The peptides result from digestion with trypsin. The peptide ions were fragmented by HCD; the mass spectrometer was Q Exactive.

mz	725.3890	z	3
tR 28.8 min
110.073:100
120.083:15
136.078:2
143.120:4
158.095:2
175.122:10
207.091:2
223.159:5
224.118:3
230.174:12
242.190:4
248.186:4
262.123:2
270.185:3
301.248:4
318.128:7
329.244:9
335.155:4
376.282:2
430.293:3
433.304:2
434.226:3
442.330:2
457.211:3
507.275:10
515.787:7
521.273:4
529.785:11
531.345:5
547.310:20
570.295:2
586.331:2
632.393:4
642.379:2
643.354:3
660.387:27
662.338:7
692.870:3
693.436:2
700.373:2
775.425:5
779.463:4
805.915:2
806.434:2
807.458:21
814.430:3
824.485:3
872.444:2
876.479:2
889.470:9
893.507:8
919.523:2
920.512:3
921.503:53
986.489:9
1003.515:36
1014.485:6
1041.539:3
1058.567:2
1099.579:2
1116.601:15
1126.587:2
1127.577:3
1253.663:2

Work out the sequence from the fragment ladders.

The precursor's neutral mass is 2173.145 Da, given m/z 725.3890 and charge 3+.

From a start of water plus a proton (19.018), the y ions read from the C-terminal end:
y1 175.122: +156.104 = R
y2 335.155: +160.033 = C(+57.02)
y3 434.226: +99.071 = V
y4 547.310: +113.084 = L/I
y5 662.338: +115.028 = D
y6 775.425: +113.087 = L/I
y7 889.470: +114.045 = N
y8 1003.515: +114.045 = N
y9 1116.601: +113.086 = L/I
y10 1253.663: +137.062 = H
The gap from the last y ion to the whole peptide (MH+) is 920.49, which corresponds to a gap, not read here

For the b series, read from the N-terminus and start from a proton (1.007):
b1 329.244: +328.237 = V with the terminal +229.16
b2 430.293: +101.049 = T
b3 531.345: +101.052 = T
b4 660.387: +129.042 = E
b5 807.458: +147.071 = F
b6 921.503: +114.045 = N
b7 1058.567: +137.064 = H

With a calculated mass of 2173.115 Da, [TMT6plex]-VTTEFNHINNLDLVC[Carbamidomethyl]R is the matched peptide. The steps do not tell L from I, so the letters chosen there are not shown by the ladders.

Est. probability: 0.99
Fragment matches:
ion	m/z
imm(H)	110.073
imm(F)	120.083
y1-NH3	158.095
y1	175.122
tag ion	230.174
internal FN	262.123
a1	301.248
y2-NH3	318.128
b1	329.244
y2	335.155
b2	430.293
y3	434.226
internal NNLD	457.211
b7-NH3^2	521.273
b7^2	529.785
b3	531.345
y4	547.310
b8^2	586.331
a4	632.393
b4-H2O	642.379
b9^2	643.354
b4	660.387
y5	662.338
b10^2	700.373
y6	775.425
a5	779.463
b12-NH3^2	805.915
b5	807.458
b12^2	814.430
y7-NH3	872.444
y7	889.470
a6	893.507
b14^2	920.512
b6	921.503
y8-NH3	986.489
y8	1003.515
b7-NH3	1041.539
b7	1058.567
y9-NH3	1099.579
y9	1116.601
y10	1253.663